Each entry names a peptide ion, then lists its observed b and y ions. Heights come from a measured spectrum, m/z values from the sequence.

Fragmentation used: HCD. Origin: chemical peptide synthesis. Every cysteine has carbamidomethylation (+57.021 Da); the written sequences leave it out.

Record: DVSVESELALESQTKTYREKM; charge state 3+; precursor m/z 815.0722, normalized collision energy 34
<peaks>
150.058 | 6 <y1>
215.103 | 100 <b2>
278.153 | 11 <y2>
302.135 | 59 <b3>
401.203 | 25 <b4>
407.196 | 5 <y3>
530.246 | 24 <b5>
563.297 | 15 <y4>
636.324 | 22 <y10²⁺>
700.846 | 21 <y11²⁺>
726.360 | 18 <y5>
757.388 | 40 <y12²⁺>
792.906 | 65 <y13²⁺>
827.408 | 39 <y6>
849.448 | 49 <y14²⁺>
913.969 | 22 <y15²⁺>
955.503 | 19 <y7>
957.485 | 85 <y16²⁺>
1022.007 | 89 <y17²⁺>
1056.551 | 27 <y8>
1071.541 | 22 <y18²⁺>
1115.057 | 68 <y19²⁺>
1184.609 | 12 <y9>
1271.641 | 32 <y10>
1400.684 | 18 <y11>
1513.768 | 4 <y12>
</peaks>

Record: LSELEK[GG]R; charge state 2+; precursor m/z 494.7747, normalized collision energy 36
<peaks>
175.119 | 22 <y1>
201.123 | 16 <b2>
330.166 | 6 <b3>
330.195 | 1 <y4²⁺>
417.257 | 45 <y2>
438.233 | 1 <y6²⁺>
546.299 | 45 <y3>
659.383 | 66 <y4>
788.426 | 60 <y5>
875.458 | 100 <y6>
</peaks>

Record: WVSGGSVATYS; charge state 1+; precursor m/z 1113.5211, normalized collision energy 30
<peaks>
269.113 | 35 <y2>
286.155 | 100 <b2>
373.187 | 49 <b3>
487.230 | 51 <b5>
540.266 | 31 <y5>
574.262 | 98 <b6>
627.298 | 57 <y6>
673.330 | 88 <b7>
744.367 | 67 <b8>
845.415 | 24 <b9>
1008.479 | 22 <b10>
</peaks>

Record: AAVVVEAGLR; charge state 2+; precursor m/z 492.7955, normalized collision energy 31
<peaks>
143.081 | 16 <b2>
175.119 | 11 <y1>
242.150 | 53 <b3>
288.203 | 2 <y2>
322.690 | 4 <y6²⁺>
341.218 | 22 <b4>
345.224 | 9 <y3>
372.224 | 3 <y7²⁺>
416.262 | 21 <y4>
421.758 | 2 <y8²⁺>
440.287 | 3 <b5>
545.304 | 46 <y5>
644.373 | 100 <y6>
743.441 | 74 <y7>
842.509 | 15 <y8>
913.547 | 1 <y9>
</peaks>

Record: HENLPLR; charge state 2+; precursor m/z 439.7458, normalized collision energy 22
<peaks>
175.119 | 13 <y1>
267.109 | 56 <b2>
381.152 | 8 <b3>
385.256 | 17 <y3>
494.236 | 15 <b4>
498.340 | 11 <y4>
612.383 | 100 <y5>
704.373 | 9 <b6>
741.425 | 84 <y6>
</peaks>

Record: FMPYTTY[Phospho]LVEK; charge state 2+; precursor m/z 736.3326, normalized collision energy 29
<peaks>
147.113 | 4 <y1>
276.155 | 3 <y2>
279.116 | 7 <b2>
375.224 | 2 <y3>
548.752 | 2 <y8²⁺>
597.278 | 100 <y9²⁺>
662.798 | 5 <y10²⁺>
731.338 | 4 <y5>
832.385 | 11 <y6>
933.433 | 40 <y7>
1096.496 | 16 <y8>
1193.549 | 43 <y9>
</peaks>

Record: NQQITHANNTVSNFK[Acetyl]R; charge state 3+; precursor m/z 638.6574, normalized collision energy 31
<peaks>
175.119 | 7 <y1>
243.109 | 19 <b2>
345.224 | 5 <y2>
371.167 | 8 <b3>
454.223 | 2 <b8²⁺>
484.251 | 2 <b4>
492.293 | 9 <y3>
511.244 | 4 <b9²⁺>
561.768 | 4 <b10²⁺>
606.336 | 18 <y4>
665.337 | 11 <y11²⁺>
693.368 | 100 <y5>
715.860 | 8 <y12²⁺>
772.402 | 6 <y13²⁺>
792.436 | 32 <y6>
836.432 | 10 <y14²⁺>
893.484 | 10 <y7>
907.438 | 3 <b8>
1007.527 | 6 <y8>
1021.481 | 3 <b9>
1121.570 | 10 <y9>
1192.607 | 9 <y10>
1329.666 | 2 <y11>
</peaks>

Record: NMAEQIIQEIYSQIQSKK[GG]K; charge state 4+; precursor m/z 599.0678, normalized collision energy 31
<peaks>
147.113 | 3 <y1>
246.091 | 14 <b2>
317.128 | 8 <b3>
446.170 | 9 <b4>
487.293 | 2 <y7²⁺>
530.809 | 21 <y8²⁺>
531.958 | 2 <y12³⁺>
569.653 | 2 <y13³⁺>
574.229 | 32 <b5>
604.378 | 8 <y4>
612.341 | 67 <y9²⁺>
668.883 | 36 <y10²⁺>
687.313 | 50 <b6>
732.436 | 9 <y5>
733.404 | 65 <y11²⁺>
797.433 | 100 <y12²⁺>
800.397 | 9 <b7>
845.520 | 7 <y6>
853.975 | 30 <y13²⁺>
910.517 | 10 <y14²⁺>
973.579 | 3 <y7>
974.547 | 5 <y15²⁺>
1057.498 | 3 <b9>
1060.611 | 8 <y8>
1223.674 | 6 <y9>
</peaks>